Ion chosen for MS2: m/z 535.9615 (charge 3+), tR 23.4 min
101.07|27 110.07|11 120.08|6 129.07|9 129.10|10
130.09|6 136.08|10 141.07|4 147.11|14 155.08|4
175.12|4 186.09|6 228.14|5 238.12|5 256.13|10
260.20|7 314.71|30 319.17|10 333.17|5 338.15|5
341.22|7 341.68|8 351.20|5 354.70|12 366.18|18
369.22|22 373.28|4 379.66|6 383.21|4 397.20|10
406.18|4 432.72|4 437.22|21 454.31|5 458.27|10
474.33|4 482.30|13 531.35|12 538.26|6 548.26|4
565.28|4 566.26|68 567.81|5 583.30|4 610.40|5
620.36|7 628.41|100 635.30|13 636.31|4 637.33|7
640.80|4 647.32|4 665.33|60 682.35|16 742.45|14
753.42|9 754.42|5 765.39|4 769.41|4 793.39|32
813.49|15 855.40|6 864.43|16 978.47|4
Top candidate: DIHAEVQANPGTLIK
Probability: 0.99
Calculated monoisotopic mass: 1604.8522 Da
Precursor error: +6.5 ppm
Backbone bonds with an ion: 12 of 14
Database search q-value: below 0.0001
Protein match: Phosphoenolpyruvate synthase (DVU_1833, Q72B07)
Location: 123-137
Protein's organism: Nitratidesulfovibrio vulgaris
Observed mass: 1604.863 Da
Order taken from the database: D1-H3
Ions assigned:
628.41	y6+
566.26	b5+
665.33	b6+
793.39	b7+
314.71	y6++
101.07	imm Q
369.22	internal PGTL
437.22	b4+
366.18	b3+
864.43	b8+
813.49	y8+
742.45	y7+
147.11	y1+
482.30	internal PGTLI
531.35	y5+
110.07	imm H
129.10	y1-H2O+
397.20	b7++
256.13	internal PGT
260.20	y2+
130.09	y1-NH3+
538.26	b10++
186.09	internal AN
333.17	b6++
610.40	y6-H2O+
228.14	internal VQ
338.15	internal HAE
238.12	internal PGT-H2O
474.33	y4+
432.72	b8++
765.39	a7+
373.28	y3+
647.32	b6-H2O+
155.08	internal PG
978.47	b9+

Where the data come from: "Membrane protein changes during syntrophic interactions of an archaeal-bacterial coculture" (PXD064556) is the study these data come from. The study covers Nitratidesulfovibrio vulgaris str. Hildenborough and Methanococcus maripaludis S2. The sample: material: whole cells; medium: CCMA medium, anaerobic, 37 °C; time: stationary phase. The digesting enzyme was trypsin. MS2 spectra: HCD, acquired on Orbitrap Exploris 480.